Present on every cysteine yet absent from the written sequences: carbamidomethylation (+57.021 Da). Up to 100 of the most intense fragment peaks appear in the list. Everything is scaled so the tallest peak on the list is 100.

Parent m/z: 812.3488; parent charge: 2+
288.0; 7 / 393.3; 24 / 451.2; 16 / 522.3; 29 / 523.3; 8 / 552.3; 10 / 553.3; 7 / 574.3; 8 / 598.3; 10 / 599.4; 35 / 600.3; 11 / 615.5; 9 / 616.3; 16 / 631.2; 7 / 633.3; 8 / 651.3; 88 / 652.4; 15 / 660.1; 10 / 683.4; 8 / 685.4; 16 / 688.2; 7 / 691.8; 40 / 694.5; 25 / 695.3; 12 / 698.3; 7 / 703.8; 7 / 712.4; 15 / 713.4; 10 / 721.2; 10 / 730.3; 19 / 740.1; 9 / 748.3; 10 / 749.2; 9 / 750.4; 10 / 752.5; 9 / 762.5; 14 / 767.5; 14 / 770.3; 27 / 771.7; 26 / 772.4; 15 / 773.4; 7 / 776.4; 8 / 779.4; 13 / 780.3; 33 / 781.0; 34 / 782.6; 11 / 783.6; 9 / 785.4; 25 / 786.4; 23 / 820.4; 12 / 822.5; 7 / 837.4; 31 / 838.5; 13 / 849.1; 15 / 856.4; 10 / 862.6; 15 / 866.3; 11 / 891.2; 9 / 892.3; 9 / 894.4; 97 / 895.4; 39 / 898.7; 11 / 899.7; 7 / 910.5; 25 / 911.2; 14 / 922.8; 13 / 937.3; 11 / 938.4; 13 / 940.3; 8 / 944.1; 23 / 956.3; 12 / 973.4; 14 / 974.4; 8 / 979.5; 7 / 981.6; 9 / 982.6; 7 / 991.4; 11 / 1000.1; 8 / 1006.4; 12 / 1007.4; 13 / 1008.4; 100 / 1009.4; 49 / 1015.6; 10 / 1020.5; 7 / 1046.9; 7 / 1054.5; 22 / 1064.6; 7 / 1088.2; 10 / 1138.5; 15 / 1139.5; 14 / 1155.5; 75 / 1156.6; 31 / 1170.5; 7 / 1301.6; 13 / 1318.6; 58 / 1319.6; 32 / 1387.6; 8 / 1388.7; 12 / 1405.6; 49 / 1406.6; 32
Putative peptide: M(+15.99)ASYFNGWEEFAR
Confidence: firm
Modifications: oxidation on M1
Chemical formula: C74H98N18O22S
Theoretical neutral mass: 1622.6824 Da
Error: +0.4 ppm
Intensity explained: 51%
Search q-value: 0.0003
Observed mass: 1622.683 Da
Marked peaks: y8+ 1008.4, y7+ 894.4, y5+ 651.3, y9+ 1155.5, y10+ 1318.6, y8+ isotope 1009.4, y11+ 1405.6, y7+ isotope 895.4, y11+ isotope 1406.6, y10+ isotope 1319.6, y9+ isotope 1156.6, y6+ 837.4, y4+ 522.3, b7-NH3+ 770.3, y3+ 393.3, b6+ 730.3, b4-H2O+ 451.2, b5+ 616.3, y5+ isotope 652.4, y9-NH3+ 1138.5, b8+ 973.4, y6+ isotope 838.5, y6-NH3+ 820.4, b8-NH3+ 956.3, y8-NH3+ 991.4, b5-H2O+ 598.3, y11-H2O+ 1387.6, y5-H2O+ 633.3, y4+ isotope 523.3, b8+ isotope 974.4, b3-H2O+ 288.0

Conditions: This sample is of Trypanosoma cruzi Dm28c origin. Recorded for this sample: strain: Dm28c; genotype: wild type. Digestion of the proteins employed trypsin. The mass spectrometer was LTQ Orbitrap XL ETD. Fragments were measured at unit resolution, so match them within 0.5 m/z.